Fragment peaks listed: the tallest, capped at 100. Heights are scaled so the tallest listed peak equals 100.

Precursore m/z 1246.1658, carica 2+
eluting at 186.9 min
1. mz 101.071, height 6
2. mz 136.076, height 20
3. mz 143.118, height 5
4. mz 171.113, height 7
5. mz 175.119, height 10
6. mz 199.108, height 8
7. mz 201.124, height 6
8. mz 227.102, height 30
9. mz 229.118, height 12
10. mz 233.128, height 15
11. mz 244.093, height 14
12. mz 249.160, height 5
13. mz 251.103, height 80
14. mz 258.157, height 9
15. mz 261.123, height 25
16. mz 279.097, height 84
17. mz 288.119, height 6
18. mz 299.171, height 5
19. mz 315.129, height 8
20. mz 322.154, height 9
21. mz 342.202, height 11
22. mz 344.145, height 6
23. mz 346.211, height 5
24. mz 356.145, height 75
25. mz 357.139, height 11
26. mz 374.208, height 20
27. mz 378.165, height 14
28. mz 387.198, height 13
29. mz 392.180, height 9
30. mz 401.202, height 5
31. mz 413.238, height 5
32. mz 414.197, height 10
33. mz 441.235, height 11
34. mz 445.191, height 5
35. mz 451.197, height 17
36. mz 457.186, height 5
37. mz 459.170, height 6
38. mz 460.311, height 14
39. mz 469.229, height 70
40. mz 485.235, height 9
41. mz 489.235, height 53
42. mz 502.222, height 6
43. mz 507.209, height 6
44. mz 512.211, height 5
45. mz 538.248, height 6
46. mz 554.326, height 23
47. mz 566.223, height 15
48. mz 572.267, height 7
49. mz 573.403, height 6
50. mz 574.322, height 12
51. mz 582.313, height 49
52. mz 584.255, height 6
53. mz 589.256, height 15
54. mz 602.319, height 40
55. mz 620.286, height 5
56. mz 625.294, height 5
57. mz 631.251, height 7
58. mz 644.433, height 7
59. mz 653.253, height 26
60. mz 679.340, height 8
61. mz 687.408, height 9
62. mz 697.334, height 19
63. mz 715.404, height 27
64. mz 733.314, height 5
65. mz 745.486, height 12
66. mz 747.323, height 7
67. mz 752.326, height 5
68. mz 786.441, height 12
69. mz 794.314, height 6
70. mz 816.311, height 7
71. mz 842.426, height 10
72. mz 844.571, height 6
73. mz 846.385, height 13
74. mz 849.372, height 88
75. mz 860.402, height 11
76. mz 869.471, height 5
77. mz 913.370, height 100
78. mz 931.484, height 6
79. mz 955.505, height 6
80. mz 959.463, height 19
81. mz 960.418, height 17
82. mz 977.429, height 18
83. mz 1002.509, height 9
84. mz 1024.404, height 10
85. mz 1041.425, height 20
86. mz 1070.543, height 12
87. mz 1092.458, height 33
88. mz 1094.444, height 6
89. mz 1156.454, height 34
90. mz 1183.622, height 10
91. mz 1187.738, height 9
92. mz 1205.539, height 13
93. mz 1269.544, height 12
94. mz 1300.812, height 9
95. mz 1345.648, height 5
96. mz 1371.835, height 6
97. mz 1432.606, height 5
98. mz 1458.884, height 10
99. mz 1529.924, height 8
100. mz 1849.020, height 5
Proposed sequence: AVQDASAGDFASAIETLVTAISLIK
Probability: 90%
Other contenders: none
Modifications: none; Calculated mass: 2490.3217 Da; Precursor mass error: -1.9 ppm; Matched intensity: 9%; Cleavages seen: 15 of 24; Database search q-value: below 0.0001; Order not fixed by the main ion series: A1-V2, G8-F10, E15-V18, S22-K25
Peak assignments:
101.07 imm Q
143.12 a2
171.11 b2
299.17 b3
414.20 b4
460.31 y4
485.24 b5
572.27 b6
573.40 y5
625.29 b7-H2O
644.43 y6
745.49 y7
1187.74 y11
1300.81 y12
1371.84 y13
1458.88 y14
1529.92 y15
1849.02 y18

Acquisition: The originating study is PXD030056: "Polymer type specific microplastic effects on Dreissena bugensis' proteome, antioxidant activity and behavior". Sample species: Dreissena rostriformis bugensis. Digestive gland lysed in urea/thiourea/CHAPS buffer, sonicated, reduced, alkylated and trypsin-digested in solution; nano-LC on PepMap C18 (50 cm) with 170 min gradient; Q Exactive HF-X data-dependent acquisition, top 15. Recorded for this sample: material: digestive gland. The peptides result from digestion with trypsin. The peptides were measured on Q Exactive HF-X.